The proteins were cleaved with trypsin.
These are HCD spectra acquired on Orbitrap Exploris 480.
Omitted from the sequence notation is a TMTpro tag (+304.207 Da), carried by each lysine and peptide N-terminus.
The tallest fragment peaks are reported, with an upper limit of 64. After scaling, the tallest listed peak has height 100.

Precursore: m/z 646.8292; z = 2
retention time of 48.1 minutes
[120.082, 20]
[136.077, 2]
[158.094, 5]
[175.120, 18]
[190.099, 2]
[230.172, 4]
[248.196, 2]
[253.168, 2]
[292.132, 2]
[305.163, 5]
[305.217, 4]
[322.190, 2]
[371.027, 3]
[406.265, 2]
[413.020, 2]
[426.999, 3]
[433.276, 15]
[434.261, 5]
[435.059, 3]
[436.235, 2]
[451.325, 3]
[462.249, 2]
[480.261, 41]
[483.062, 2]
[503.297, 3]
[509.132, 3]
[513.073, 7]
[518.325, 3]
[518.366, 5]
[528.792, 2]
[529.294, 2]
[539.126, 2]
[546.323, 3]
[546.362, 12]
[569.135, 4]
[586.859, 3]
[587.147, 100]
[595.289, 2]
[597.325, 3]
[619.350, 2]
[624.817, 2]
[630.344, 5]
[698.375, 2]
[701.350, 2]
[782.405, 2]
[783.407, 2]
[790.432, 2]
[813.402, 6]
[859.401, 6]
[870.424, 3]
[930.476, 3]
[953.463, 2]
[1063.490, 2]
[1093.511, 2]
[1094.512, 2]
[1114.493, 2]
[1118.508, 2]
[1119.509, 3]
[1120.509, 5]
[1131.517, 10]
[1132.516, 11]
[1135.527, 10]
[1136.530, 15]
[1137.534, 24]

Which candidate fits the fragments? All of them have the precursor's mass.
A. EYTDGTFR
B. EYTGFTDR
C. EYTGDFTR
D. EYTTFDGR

A, namely EYTDGTFR. Matches among the b and y ions: 10 for A, 6 for B, 7 for C and 6 for D.

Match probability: 99%
Peak identities: 120.082 = imm(F) | 136.077 = imm(Y) | 158.094 = y1-17 | 175.120 = y1 | 305.163 = y2-17 | 305.217 = whole tag | 322.190 = y2 | 406.265 = a1 | 434.261 = b1 | 462.249 = y4-18 | 480.261 = y4 | 595.289 = y5 | 597.325 = b2 | 698.375 = b3 | 813.402 = b4 | 859.401 = y7 | 870.424 = b5 | 953.463 = b6-18